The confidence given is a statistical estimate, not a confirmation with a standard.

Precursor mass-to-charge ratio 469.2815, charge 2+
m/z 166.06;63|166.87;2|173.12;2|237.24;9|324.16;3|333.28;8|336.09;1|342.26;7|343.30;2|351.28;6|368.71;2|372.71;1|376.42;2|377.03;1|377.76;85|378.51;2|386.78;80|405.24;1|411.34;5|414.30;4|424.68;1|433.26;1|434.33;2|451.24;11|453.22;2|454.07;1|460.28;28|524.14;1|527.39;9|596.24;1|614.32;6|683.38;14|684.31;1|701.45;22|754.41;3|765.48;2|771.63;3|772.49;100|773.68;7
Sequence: [TMT6plex]-IALSSAF
Match confidence: 99%
Mods: a TMT 6/10/11-plex tag on the N-terminus | Elemental formula: C41[13C]4H73N8[15N]O12 | Monoisotopic mass: 936.5483 Da | Precursor mass error: +0.1 ppm | Intensity explained: 55% | Bond coverage: 5 of 6 | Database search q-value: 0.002 | Protein: Luminal-binding protein 4 (PAPYR_3039, A0ABQ8UTB7) | Species: Paratrimastix pyriformis | Neutral mass: 936.548 Da | Cleavage: one end was not made by the enzyme
Annotated peaks: b6 772.49 | y1 166.06 | precursor-H2O++ 460.28 | b5 701.45 | b5-H2O 683.38 | y2 237.24 | b3 527.39 | b6 isotope 773.68 | b4 614.32 | y4 411.34 | b2 414.30 | y3 324.16 | b6-H2O 754.41 | b5-H2O isotope 684.31

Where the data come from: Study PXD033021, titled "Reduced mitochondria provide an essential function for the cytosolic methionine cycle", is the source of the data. The sample was taken from Paratrimastix pyriformis. Sample details: material: cells; tmt channels: differential centrifugation subcellular fractions (LOPIT). The proteins underwent trypsin digestion. Which instrument and fragmentation? Orbitrap Fusion and CID. Low-resolution MS/MS; allow 0.5 m/z on fragment masses.